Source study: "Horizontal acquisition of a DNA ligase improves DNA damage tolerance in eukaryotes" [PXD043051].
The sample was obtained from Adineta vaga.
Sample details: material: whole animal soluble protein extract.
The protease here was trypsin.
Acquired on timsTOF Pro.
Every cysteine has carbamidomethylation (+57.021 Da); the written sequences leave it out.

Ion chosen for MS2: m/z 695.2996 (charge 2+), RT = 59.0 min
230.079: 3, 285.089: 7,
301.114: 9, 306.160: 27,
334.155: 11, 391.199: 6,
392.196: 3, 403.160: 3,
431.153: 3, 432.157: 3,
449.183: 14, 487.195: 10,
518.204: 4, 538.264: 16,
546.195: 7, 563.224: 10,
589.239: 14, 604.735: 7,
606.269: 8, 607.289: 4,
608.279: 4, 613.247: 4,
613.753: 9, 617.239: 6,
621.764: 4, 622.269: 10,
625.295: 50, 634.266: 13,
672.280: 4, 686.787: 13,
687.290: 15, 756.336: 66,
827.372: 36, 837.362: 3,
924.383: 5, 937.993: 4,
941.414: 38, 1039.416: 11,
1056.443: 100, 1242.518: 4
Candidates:
* FWDNAMSFSER [99%]
Modifications: none
Calculated monoisotopic mass: 1388.5819 Da
Backbone bonds with an ion: 8 of 10
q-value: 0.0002
Neutral mass: 1388.585 Da
Specificity: one end was not made by the enzyme
Order not fixed by the main ion series: S9-R11
Annotation:
230.079: internal-DN
301.114: internal-DNA
306.160: a2
334.155: b2
391.199: y3
432.157: internal-DNAM
449.183: b3
487.195: internal-WDNA
538.264: y4
546.195: b4-NH3
563.224: b4
606.269: a5
607.289: y5-H2O
613.247: y10-NH3(2+)
617.239: b5-NH3
621.764: y10(2+)
625.295: y5
634.266: b5
686.787: parent-NH3(2+)
687.290: parent-NH3(2+) isotope
756.336: y6
827.372: y7
924.383: y8-NH3
941.414: y8
1039.416: y9-NH3
1056.443: y9
1242.518: y10